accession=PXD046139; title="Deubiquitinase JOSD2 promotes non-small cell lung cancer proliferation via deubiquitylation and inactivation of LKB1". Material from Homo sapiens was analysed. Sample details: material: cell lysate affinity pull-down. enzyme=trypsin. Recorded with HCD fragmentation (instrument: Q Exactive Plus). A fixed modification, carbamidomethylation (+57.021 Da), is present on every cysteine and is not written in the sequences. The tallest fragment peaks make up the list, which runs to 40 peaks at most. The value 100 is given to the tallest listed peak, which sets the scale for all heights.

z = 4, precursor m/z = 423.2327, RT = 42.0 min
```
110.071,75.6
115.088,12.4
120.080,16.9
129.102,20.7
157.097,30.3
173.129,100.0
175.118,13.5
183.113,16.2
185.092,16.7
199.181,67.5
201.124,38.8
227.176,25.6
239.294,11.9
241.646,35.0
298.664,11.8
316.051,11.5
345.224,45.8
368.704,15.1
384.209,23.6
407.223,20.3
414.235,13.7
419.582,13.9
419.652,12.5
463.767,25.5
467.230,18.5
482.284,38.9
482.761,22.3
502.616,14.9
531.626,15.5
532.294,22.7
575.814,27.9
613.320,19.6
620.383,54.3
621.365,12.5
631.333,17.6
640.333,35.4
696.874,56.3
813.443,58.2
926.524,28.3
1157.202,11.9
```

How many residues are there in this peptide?
Peptide length = 15 residues.

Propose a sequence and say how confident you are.
PSLLESHISLMHGIR, probability 0.99

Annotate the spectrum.
173.129 = internal SL-CO; 110.071 = imm. H; 199.181 = internal LL-CO; 813.443 = y7; 696.874 = y12++; 345.224 = y3; 482.284 = y4; 201.124 = internal SL; 640.333 = y11++; 241.646 = y4++; 157.097 = a2; 926.524 = y8; 575.814 = y10++; 227.176 = internal LL; 463.767 = y8++; 384.209 = y10+++; 532.294 = y9++; 482.761 = b9++; 407.223 = y7++; 613.320 = y5; 631.333 = y11-H2O++; 185.092 = b2; 183.113 = internal SL-H2O; 531.626 = y14+++; 502.616 = y13+++; 175.118 = y1

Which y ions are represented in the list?
y1, y3, y4, y5, y7, y8, y9, y10, y11, y12, y13 and y14.

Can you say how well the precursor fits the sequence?
The theoretical m/z is 423.2331, which gives an error of -0.9 ppm.